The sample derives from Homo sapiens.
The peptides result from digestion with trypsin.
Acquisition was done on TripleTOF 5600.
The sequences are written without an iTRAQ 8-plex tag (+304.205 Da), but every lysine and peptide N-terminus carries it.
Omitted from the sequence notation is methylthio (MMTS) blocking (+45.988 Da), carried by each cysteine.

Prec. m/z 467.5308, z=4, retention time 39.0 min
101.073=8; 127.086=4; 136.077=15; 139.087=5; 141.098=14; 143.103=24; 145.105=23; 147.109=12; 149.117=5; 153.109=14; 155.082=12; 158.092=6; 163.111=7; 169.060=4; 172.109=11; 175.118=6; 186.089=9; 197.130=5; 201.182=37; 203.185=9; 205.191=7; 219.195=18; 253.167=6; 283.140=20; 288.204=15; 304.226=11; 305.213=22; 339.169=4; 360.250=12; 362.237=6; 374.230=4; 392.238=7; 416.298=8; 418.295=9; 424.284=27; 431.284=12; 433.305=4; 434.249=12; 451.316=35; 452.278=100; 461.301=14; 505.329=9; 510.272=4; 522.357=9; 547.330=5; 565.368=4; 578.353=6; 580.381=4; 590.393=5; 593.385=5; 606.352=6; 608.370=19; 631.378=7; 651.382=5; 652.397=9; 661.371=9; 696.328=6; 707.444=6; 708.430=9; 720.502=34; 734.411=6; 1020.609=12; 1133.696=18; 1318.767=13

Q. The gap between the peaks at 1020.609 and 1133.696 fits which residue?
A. It works out to 113.087, which fits leucine or isoleucine (L/I) (residue mass 113.084).

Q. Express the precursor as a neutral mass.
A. First m/z − 1.00728, then × 4: 1866.094 Da.

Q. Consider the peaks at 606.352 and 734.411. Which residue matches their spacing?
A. The gap amounts to 128.059; the matching residue is glutamine (Q) at residue mass 128.059.

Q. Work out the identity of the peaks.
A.
m/z 451.316: y(1) +K
m/z 720.502: y(3) +LR
m/z 1020.609: y(6) +NAD
m/z 1133.696: y(7) +L
m/z 631.378: y(8) 2+ +Q
m/z 1318.767: y(9) +G
m/z 452.278: b(1) +F
m/z 606.352: b(3) +PG
m/z 734.411: b(4) +Q
m/z 433.305: y(1)-H2O
m/z 590.393: y(2)-NH3
m/z 651.382: y(9)-NH3 2+
m/z 424.284: a(1)
m/z 578.353: a(3)
m/z 283.140: int(PGQ)
m/z 305.213: intact tag

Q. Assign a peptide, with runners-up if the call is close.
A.
* FPGQLNADLRK	firm

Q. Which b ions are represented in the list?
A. b1, b3 and b4.